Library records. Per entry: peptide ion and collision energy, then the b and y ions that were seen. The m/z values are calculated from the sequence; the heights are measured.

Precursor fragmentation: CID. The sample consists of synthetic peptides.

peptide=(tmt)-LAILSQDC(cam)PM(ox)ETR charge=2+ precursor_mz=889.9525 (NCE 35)
276.167 (3.0) [y2]
343.254 (13.0) [b1]
405.209 (1.0) [y3]
414.291 (20.0) [b2]
526.710 (2.0) [y8^2+]
527.375 (32.0) [b3]
640.460 (27.0) [b4]
649.297 (9.0) [y5]
718.829 (3.0) [y12^2+]
727.492 (14.0) [b5]
809.328 (72.0) [y6]
855.550 (8.0) [b6]
924.355 (7.0) [y7]
970.577 (100.0) [b7]
1052.414 (6.0) [y8]
1130.608 (18.0) [b8]
1139.446 (18.0) [y9]
1252.530 (19.0) [y10]
1365.614 (9.0) [y11]
1374.696 (1.0) [b10]
1436.651 (10.0) [y12]
1503.739 (5.0) [b11]
1604.786 (3.0) [b12]

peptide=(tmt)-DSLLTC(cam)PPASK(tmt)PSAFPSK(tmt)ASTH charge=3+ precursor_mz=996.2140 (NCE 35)
345.197 (9.0) [b1]
430.245 (1.0) [y6^2+]
432.229 (8.0) [b2]
478.772 (5.0) [y7^2+]
545.313 (24.0) [b3]
587.825 (5.0) [y9^2+]
658.397 (23.0) [b4]
679.867 (8.0) [y11^2+]
759.445 (19.0) [b5]
772.451 (9.0) [y5]
814.958 (88.0) [b11^2+]
858.496 (23.0) [y12^2+]
859.484 (1.0) [y6]
863.484 (5.0) [b12^2+]
902.012 (20.0) [y13^2+]
907.000 (21.0) [b13^2+]
919.476 (53.0) [b6]
937.530 (22.0) [y14^2+]
942.519 (39.0) [b14^2+]
956.536 (45.0) [y7]
1016.053 (12.0) [b15^2+]
1016.528 (27.0) [b7]
1034.583 (100.0) [y16^2+]
1103.605 (15.0) [y8]
1108.095 (6.0) [b17^2+]
1113.581 (4.0) [b8]
1114.599 (22.0) [y17^2+]
1165.122 (39.0) [y18^2+]
1174.642 (5.0) [y9]
1184.618 (9.0) [b9]
1221.664 (25.0) [y19^2+]
1261.674 (5.0) [y10]
1271.650 (4.0) [b10]
1278.206 (2.0) [y20^2+]
1286.724 (4.0) [b18^2+]
1321.722 (24.0) [y21^2+]
1322.243 (5.0) [b19^2+]
1358.727 (61.0) [y11]
1416.283 (21.0) [b21^2+]
1628.908 (2.0) [b11]
1803.016 (2.0) [y13]
1874.054 (1.0) [y14]
1971.106 (1.0) [y15]

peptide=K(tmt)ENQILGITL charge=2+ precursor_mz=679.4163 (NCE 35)
233.150 (7.0) [y2]
346.234 (1.0) [y3]
403.255 (3.0) [y4]
421.750 (2.0) [b5^2+]
478.292 (7.0) [b6^2+]
487.308 (5.0) [b2]
506.803 (29.0) [b7^2+]
516.339 (10.0) [y5]
563.345 (100.0) [b8^2+]
601.351 (4.0) [b3]
613.869 (88.0) [b9^2+]
629.423 (5.0) [y6]
729.409 (3.0) [b4]
842.493 (15.0) [b5]
871.525 (2.0) [y8]
955.577 (21.0) [b6]
1012.599 (7.0) [b7]
1125.683 (16.0) [b8]

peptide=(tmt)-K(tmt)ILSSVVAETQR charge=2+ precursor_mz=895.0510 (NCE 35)
404.225 (45.5) [y3]
543.868 (36.4) [b6^2+]
587.428 (100.0) [b1]
593.402 (45.5) [b7^2+]
604.305 (27.3) [y5]
628.921 (54.5) [b8^2+]
693.442 (54.5) [b9^2+]
700.512 (54.5) [b2]
703.373 (18.2) [y6]
743.966 (18.2) [b10^2+]
802.442 (18.2) [y7]
807.995 (45.5) [b11^2+]
813.596 (36.4) [b3]
976.506 (36.4) [y9]
987.660 (27.3) [b5]
1086.729 (36.4) [b6]
1089.590 (81.8) [y10]
1185.797 (54.5) [b7]
1202.674 (81.8) [y11]
1256.834 (27.3) [b8]
1385.877 (63.6) [b9]
1486.925 (18.2) [b10]
1614.983 (27.3) [b11]

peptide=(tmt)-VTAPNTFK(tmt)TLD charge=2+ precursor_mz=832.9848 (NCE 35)
329.239 (37.0) [b1]
430.286 (39.0) [b2]
501.323 (47.0) [b3]
582.827 (4.0) [y8^2+]
598.376 (3.0) [b4]
618.345 (2.0) [y9^2+]
659.400 (53.0) [b8^2+]
668.869 (8.0) [y10^2+]
705.434 (17.0) [y4]
709.924 (79.0) [b9^2+]
712.419 (10.0) [b5]
766.466 (79.0) [b10^2+]
813.467 (5.0) [b6]
852.503 (9.0) [y5]
953.551 (11.0) [y6]
960.535 (11.0) [b7]
1067.593 (4.0) [y7]
1164.646 (100.0) [y8]
1235.683 (30.0) [y9]
1317.793 (1.0) [b8]
1336.731 (65.0) [y10]
1418.841 (2.0) [b9]

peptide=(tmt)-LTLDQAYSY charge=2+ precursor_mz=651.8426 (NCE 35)
269.113 (42.2) [y2]
343.254 (2.2) [b1]
432.177 (11.1) [y3]
444.302 (2.2) [b2]
503.214 (6.7) [y4]
557.386 (6.7) [b3]
631.272 (6.7) [y5]
672.413 (4.4) [b4]
746.299 (2.2) [y6]
800.472 (11.1) [b5]
871.509 (37.8) [b6]
960.431 (2.2) [y8]
1034.572 (100.0) [b7]
1121.604 (8.9) [b8]